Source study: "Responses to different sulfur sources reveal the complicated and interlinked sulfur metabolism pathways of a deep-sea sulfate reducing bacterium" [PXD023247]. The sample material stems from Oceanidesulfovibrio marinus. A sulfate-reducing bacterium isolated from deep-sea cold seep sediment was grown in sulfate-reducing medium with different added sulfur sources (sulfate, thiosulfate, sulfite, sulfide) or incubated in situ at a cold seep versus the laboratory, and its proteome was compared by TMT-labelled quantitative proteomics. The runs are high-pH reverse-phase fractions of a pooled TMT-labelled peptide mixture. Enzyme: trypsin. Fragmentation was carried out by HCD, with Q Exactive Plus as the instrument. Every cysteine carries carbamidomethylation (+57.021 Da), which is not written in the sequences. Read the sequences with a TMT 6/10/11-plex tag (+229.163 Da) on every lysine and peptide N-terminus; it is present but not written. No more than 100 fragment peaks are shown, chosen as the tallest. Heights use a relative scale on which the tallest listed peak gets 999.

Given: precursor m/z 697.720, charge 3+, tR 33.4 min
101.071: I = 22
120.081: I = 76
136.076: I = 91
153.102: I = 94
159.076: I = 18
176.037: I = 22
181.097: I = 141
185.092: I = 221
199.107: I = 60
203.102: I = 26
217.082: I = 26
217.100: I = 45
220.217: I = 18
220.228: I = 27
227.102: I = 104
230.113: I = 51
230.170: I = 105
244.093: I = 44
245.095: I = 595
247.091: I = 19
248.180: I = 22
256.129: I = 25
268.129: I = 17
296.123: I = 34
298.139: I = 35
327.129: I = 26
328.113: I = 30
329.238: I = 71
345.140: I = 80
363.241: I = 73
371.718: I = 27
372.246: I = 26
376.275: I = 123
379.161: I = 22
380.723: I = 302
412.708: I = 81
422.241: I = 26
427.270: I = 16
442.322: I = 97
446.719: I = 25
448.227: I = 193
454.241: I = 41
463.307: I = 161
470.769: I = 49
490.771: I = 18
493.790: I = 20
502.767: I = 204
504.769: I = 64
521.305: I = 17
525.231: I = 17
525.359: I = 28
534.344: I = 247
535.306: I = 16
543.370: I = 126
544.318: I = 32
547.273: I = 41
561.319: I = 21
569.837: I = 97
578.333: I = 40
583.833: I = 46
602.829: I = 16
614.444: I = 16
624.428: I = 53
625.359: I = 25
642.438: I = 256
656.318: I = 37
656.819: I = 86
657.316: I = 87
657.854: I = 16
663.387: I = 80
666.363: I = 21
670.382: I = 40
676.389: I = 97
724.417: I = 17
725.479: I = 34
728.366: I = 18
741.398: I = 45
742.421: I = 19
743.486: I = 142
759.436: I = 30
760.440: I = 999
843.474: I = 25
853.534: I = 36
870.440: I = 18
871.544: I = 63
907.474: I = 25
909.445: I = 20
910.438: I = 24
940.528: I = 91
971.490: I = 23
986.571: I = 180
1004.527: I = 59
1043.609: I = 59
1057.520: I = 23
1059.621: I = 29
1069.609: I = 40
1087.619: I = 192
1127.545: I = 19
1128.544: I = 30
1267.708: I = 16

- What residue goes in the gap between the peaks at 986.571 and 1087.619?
  Peak-to-peak difference 101.048; matches threonine (T), residue mass 101.048.

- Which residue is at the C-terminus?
  Lysine, K.

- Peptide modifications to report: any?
  Yes, the peptide has oxidation on M10.

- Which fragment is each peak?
  y1+ 376.275
y2+ 463.307
y3+ 534.344
y4+ 663.387
y5+ 760.440
y5++ 380.723
y6+ 907.474
y6++ 454.241
y7+ 1004.527
y7++ 502.767
b1+ 329.238
b2+ 442.322
b3+ 543.370
b4+ 642.438
b5+ 743.486
b6+ 871.544
b7+ 986.571
b8+ 1087.619
y5-H2O+ 742.421
y5-H2O++ 371.718
y6-CH4SO+ 843.474
y6-CH4SO++ 422.241
y7-CH4SO+ 940.528
y7-CH4SO++ 470.769
b3-H2O+ 525.359
b4-H2O+ 624.428
b5-H2O+ 725.479
b6-H2O+ 853.534
b8-H2O+ 1069.609
b10-CH4SO+ 1267.708
a4+ 614.444
a8+ 1059.621
precursor-CH4SO+++ 676.389
int. AS 159.076
int. TP-H2O 181.097
int. TP 199.107
int. DT 217.082
int. PM(ox)-CO 217.100
int. PE 227.102
int. TQ 230.113
int. QD 244.093
int. PM(ox) 245.095
int. PEA 298.139
int. TQD-H2O 327.129
int. TQD 345.140
Q immonium 101.071
cleaved tag 230.170

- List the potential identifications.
  1. VITVTQDTPM(ox)PEASK (confidence 99%)